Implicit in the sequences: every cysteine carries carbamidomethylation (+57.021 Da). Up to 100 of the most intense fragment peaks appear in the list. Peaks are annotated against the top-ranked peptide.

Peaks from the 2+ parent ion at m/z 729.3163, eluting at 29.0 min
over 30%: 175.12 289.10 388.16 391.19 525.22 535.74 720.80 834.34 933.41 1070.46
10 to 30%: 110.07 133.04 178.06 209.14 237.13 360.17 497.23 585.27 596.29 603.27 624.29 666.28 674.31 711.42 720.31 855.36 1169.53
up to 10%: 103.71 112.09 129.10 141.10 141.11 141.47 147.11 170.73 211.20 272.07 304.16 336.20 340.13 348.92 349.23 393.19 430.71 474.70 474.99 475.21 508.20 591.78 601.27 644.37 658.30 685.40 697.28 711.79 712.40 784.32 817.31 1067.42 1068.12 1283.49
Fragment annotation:
ion	m/z
y1	175.12
y2	304.16
y3	391.19
y5	603.27
y6	674.31
y7	834.34
y8	933.41
y9	1070.46
y9^2+	535.74
y10	1169.53
y10^2+	585.27
b2	289.10
b3	388.16
b4	525.22
b5	624.29
b6	784.32
b7	855.36
b9	1067.42
y7-17	817.31
b2-17	272.07
b4-17	508.20
a1	133.04
a3	360.17
a4	497.23
a5	596.29
precursor-18^2+	720.31
precursor-17^2+	720.80
VH-28 internal	209.14
VH internal	237.13
VHV internal	336.20
immonium H	110.07
immonium R-17	112.09
Peptide candidates:
1) CQVHVCAPDSER [0.99]
Monoisotopic mass: 1456.6187 Da | Error: -0.5 ppm | Explained intensity: 83% | Cleavages seen: 9 of 11 | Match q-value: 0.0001 | Measured neutral mass: 1456.618 Da | Order not fixed by the main ion series: C1-Q2, P8-D9

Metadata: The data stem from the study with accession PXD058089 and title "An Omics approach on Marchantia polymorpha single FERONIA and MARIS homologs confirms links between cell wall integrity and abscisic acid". Taxonomy: Marchantia polymorpha. The study compares Marchantia polymorpha knock-down mutants of the FERONIA homolog (Mpfer-1) and the MARIS homolog (Mpmri-1) with wild-type Tak-1 and Tak-2 by transcriptomics and proteomics. It asks how these cell wall integrity components regulate defense and abscisic acid responses. Sample details: run type: fraction series; material: thallus with rhizoids; pooled conditions: Tak-1, Tak-2, Mpfer-1, Mpmri-1; extract: strong cation exchange fractionation; fraction: SCX fraction 7. Protease for the digest: trypsin. Note that the data were acquired on Q Exactive Plus with HCD fragmentation.